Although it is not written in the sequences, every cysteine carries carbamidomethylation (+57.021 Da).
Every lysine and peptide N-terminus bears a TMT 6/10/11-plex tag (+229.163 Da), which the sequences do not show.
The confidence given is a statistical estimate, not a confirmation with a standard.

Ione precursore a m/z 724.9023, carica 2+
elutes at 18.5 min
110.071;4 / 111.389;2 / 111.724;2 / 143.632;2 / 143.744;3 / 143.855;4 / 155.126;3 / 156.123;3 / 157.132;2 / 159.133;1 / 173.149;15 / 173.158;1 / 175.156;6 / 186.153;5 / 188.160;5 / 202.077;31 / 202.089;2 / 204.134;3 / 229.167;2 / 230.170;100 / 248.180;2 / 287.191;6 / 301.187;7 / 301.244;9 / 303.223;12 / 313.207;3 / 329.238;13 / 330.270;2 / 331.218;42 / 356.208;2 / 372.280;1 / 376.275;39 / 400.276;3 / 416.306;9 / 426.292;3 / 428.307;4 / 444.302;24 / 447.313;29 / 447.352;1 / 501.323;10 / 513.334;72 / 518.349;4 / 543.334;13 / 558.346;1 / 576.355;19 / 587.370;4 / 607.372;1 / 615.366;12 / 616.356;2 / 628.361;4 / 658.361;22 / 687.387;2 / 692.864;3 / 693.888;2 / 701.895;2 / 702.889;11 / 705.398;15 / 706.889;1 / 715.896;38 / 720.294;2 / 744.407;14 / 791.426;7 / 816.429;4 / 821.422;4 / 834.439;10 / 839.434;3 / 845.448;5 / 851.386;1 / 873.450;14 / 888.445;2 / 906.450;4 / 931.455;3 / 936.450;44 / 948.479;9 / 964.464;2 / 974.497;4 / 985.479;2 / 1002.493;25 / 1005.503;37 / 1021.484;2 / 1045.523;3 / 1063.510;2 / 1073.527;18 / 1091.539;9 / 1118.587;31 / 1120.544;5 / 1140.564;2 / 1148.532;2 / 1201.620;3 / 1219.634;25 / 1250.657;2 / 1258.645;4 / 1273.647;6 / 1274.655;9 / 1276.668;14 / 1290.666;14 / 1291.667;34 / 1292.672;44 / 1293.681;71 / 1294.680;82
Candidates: {"TLGNEEEAK": 0.99}
Modified residues: only the fixed ones; Calculated mass: 1447.7924 Da; Intensity explained: 43%; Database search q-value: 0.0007; Precursor neutral mass: 1447.790 Da; Residues the ladder does not order: none
Matched peaks: [(230.170, "intact tag"), (331.218, "b1+"), (376.275, "y1+"), (715.896, "precursor-H2O++"), (1005.503, "y7+"), (1118.587, "y8+"), (447.313, "y2+"), (1002.493, "b7+"), (444.302, "b2+"), (576.355, "y3+"), (1073.527, "b8+"), (705.398, "y4+"), (873.450, "b6+"), (744.407, "b5+"), (615.366, "b4+"), (303.223, "a1+"), (501.323, "b3+"), (834.439, "y5+"), (948.479, "y6+"), (416.306, "a2+"), (974.497, "a7+"), (816.429, "y5-H2O+"), (587.370, "a4+"), (426.292, "b2-H2O+"), (931.455, "y6-NH3+"), (687.387, "y4-H2O+"), (558.346, "y3-H2O+")]

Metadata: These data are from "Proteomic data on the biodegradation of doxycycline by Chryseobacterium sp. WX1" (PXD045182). Sample origin: Chryseobacterium sp. P567. Sample details: strain: WX1; material: cells; time: 24 h; medium: doxycycline degradation medium. Protein cleavage by trypsin. The instrument in this experiment was Orbitrap Exploris 480; ions were fragmented by HCD.